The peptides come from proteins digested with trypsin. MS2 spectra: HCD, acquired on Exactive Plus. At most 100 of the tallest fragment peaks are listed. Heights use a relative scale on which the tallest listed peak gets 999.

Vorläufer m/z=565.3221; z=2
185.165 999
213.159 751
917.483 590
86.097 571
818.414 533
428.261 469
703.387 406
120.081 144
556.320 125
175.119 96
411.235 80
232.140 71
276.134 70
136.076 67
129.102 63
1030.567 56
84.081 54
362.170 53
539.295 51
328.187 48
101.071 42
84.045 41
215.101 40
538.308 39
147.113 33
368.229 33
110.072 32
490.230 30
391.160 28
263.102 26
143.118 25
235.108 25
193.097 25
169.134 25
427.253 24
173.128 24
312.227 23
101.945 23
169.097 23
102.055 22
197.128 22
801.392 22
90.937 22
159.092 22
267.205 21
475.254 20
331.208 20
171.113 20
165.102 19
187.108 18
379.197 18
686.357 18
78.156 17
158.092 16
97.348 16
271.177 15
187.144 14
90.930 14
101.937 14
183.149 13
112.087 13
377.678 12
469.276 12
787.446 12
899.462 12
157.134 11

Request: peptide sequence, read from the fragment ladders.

The precursor at m/z 565.3221 with charge 2+ has a neutral mass of 1128.630 Da.

The y ladder begins at 19.018 (water plus a proton) and is read from the C-terminus:
y1 175.119: +156.101 = R
y2 232.140: +57.021 = G
y3 331.208: +99.068 = V
y4 428.261: +97.053 = P
y5 556.320: +128.059 = Q
y6 703.387: +147.067 = F
y7 818.414: +115.027 = D
y8 917.483: +99.069 = V
y9 1030.567: +113.084 = L/I
The last y ion falls 99.07 short of MH+, which corresponds to V

The b-ion series, read from the N-terminus, with a start of 1.007 (one proton):
b2 213.159: +212.152 = a gap consistent with L/I + V
b3 312.227: +99.068 = V
b4 427.253: +115.026 = D

The peptide VLVDFQPVGR is the match, with a theoretical mass of 1128.629 Da. The mass differences alone cannot distinguish L from I.

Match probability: 99%
Ions assigned:
  185.17 a2
  213.16 b2
  917.48 y8
  86.10 L/I immonium
  818.41 y7
  428.26 y4
  703.39 y6
  120.08 F immonium
  556.32 y5
  175.12 y1
  411.24 y4-NH3
  232.14 y2
  276.13 int. FQ
  1030.57 y9
  362.17 int. VDF
  539.30 y5-NH3
  328.19 int. LVD
  101.07 Q immonium
  84.05 Q-NH3 immonium
  215.10 int. VD
  490.23 int. VDFQ
  391.16 int. DFQ
  263.10 int. DF
  235.11 int. DF-CO
  169.13 int. PV-CO
  427.25 b4
  312.23 b3
  197.13 int. PV
  801.39 y7-NH3
  475.25 int. LVDF
  331.21 y3
  187.11 int. VD-CO
  686.36 y6-NH3
  158.09 y1-NH3
  112.09 R-NH3 immonium